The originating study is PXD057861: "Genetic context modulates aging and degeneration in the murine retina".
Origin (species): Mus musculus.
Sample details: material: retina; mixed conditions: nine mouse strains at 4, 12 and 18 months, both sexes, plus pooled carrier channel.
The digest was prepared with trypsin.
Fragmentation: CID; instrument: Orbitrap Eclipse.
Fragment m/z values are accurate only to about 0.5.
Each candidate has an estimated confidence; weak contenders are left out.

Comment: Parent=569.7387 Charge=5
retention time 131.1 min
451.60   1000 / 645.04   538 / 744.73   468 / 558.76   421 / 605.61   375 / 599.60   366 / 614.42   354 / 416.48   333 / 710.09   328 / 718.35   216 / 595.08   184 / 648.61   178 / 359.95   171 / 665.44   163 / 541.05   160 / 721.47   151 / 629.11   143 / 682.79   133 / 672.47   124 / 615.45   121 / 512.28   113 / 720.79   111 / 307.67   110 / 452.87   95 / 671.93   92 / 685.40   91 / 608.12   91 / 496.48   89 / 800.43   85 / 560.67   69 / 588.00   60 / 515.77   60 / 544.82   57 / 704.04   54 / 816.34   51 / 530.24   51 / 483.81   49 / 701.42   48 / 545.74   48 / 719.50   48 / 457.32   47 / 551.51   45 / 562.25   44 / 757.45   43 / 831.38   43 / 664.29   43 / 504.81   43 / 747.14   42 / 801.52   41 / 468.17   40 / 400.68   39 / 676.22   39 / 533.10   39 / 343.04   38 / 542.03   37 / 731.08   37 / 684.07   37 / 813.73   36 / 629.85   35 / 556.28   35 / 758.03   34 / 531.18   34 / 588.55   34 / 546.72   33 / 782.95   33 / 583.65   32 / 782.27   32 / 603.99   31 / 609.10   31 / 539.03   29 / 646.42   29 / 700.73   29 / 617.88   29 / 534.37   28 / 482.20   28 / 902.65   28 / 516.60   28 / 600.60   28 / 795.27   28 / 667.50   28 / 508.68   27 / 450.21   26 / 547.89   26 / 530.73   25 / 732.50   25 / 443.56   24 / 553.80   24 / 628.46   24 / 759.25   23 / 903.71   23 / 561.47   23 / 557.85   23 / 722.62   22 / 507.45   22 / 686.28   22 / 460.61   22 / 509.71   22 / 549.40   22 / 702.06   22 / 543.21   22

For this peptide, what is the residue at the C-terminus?
Lysine, i.e. K.

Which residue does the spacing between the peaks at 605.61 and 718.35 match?
Gap 112.74: leucine or isoleucine (L/I), residue mass 113.08.

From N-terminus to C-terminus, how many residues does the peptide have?
17 residues in total.

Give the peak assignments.
y1 +K[+304.2071] (451.60); y2 +Y (614.42); y3 +A (685.40); y4 +D (800.43); y11^3+ (648.61); y12^3+ +A (672.47); y13^3+ +L (710.09); b2 +[+304.2071]-DN (534.37); b3 +A (605.61); b4 +L (718.35); b4^2+ (359.95); b5^2+ +L (416.48); b6 +A (902.65); b9^2+ +QLI (629.11); y2 isotope (615.45); y3 isotope (686.28); b4 isotope (719.50); y4 isotope (801.52)

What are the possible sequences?
[+304.2071]-DNALLAQLIQDK[+304.2071]LDAYK[+304.2071], almost certain

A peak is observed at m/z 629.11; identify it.
What appears at m/z 629.11 is b9^2+, namely the first 9 residues (DNALLAQLI), charge 2+.